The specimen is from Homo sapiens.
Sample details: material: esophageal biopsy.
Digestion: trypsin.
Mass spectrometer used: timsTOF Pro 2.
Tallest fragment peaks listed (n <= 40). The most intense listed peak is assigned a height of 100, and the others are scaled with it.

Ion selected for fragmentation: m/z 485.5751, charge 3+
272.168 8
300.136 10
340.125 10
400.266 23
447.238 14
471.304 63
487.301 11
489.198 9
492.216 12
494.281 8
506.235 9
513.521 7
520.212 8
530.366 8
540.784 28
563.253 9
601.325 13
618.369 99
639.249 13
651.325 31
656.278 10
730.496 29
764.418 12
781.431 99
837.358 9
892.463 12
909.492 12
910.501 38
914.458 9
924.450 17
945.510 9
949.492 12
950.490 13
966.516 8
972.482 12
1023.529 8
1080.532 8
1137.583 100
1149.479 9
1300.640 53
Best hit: GPYGGGGQYFAKPR
Probability correct: 99%
Modifications: none | Matched intensity: 66% | Bonds covered: 11 of 13 | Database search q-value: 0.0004 | From protein: Heterogeneous nuclear ribonucleoprotein A1 (HNRNPA1, P09651) | Protein positions: 339-352
What each peak is:
- y2, 272.168
- b3-H2O, 300.136
- y3, 400.266
- y4, 471.304
- y10++, 540.784
- y5, 618.369
- b8-H2O, 656.278
- y6-NH3, 764.418
- y6, 781.431
- b9, 837.358
- y7-NH3, 892.463
- y7, 909.492
- y8-NH3, 949.492
- y8-NH3 13C, 950.490
- y8, 966.516
- y9, 1023.529
- y11, 1137.583
- y12, 1300.640